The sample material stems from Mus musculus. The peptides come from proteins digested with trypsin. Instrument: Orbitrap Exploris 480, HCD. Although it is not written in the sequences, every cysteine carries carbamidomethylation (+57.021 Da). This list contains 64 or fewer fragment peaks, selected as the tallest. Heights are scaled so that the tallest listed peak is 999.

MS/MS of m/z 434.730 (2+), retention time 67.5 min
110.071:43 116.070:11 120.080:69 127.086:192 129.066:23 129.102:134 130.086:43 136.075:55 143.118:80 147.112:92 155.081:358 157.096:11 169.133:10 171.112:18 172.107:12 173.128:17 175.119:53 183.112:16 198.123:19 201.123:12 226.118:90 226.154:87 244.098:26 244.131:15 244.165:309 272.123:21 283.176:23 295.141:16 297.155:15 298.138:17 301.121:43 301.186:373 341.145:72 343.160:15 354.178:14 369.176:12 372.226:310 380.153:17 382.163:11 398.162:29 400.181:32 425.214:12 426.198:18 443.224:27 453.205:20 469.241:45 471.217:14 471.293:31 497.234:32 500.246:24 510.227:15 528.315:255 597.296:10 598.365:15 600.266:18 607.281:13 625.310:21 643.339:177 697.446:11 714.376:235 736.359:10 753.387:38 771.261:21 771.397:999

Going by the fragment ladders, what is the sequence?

The precursor at m/z 434.730, charge 2+, has a neutral mass of 867.445 Da.

y series, C-terminal end first, starting from the mass of water plus a proton (19.018):
y1 147.112: +128.094 = K
y2 244.165: +97.053 = P
y3 301.186: +57.021 = G
y4 372.226: +71.040 = A
y5 471.293: +99.067 = V
y6 528.315: +57.022 = G
y7 643.339: +115.024 = D
y8 714.376: +71.037 = A
y9 771.397: +57.021 = G
Between the last y ion and the whole peptide (MH+): 97.06 = P

b ladder as read from the N-terminus, with a proton (1.007) as the base:
b2 155.081: +154.074 = possibly G + P (order not shown)
b3 226.118: +71.037 = A
b4 341.145: +115.027 = D
b5 398.162: +57.017 = G
b6 497.234: +99.072 = V

The match is PGADGVAGPK (calculated mass 867.445 Da).

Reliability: confident, 99%
Peak annotations: 127.09: a(2), 129.07: internal GA, 129.10: y(1)-H2O, 130.09: y(1)-NH3, 143.12: internal VA-CO, 147.11: y(1), 155.08: b(2), 157.10: internal GV, 171.11: internal VA, 198.12: a(3), 226.12: b(3), 226.15: y(2)-H2O, 244.17: y(2), 272.12: internal DGV, 283.18: y(3)-H2O, 301.19: y(3), 341.15: b(4), 343.16: internal ADGV, 372.23: y(4), 380.15: b(5)-H2O, 398.16: b(5), 469.24: a(6), 471.29: y(5), 497.23: b(6), 528.32: y(6), 607.28: b(8)-H2O, 643.34: y(7), 714.38: y(8), 753.39: y(9)-H2O, 771.40: y(9)